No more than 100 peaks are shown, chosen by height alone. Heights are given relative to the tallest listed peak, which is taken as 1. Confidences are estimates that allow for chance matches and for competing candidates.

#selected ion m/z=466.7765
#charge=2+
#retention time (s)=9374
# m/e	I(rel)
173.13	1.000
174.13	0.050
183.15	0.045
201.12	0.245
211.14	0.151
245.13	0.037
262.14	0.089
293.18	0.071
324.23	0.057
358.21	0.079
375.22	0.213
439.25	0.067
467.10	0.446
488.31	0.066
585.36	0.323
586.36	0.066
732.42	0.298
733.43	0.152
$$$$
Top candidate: SIFPLLDK
P(correct): 99%
Mods: none | Monoisotopic mass: 931.5379 Da | Mass error: +0.6 ppm | Intensity explained: 87% | Taxon: Pseudomonas aeruginosa | Order not shown by the fragments: S1-I2, D7-K8
Peak labels:
173.13  a2
174.13  a2 13C
183.15  int PL-CO
201.12  b2
211.14  int PL
245.13  int FP
262.14  y2
293.18  y5 2+
324.23  int PLL
358.21  int IFP
375.22  y3
439.25  int PLLD
488.31  y4
585.36  y5
586.36  y5 13C
732.42  y6
733.43  y6 13C

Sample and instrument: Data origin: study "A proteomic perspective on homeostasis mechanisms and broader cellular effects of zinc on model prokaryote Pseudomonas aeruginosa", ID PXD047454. The sample comes from Pseudomonas aeruginosa PAO1. Experimental condition: material: cells; medium: M9 minimal medium; time: 16 h (mid-log phase). Proteolytic enzyme: trypsin. Mass spectrometer used: Q Exactive.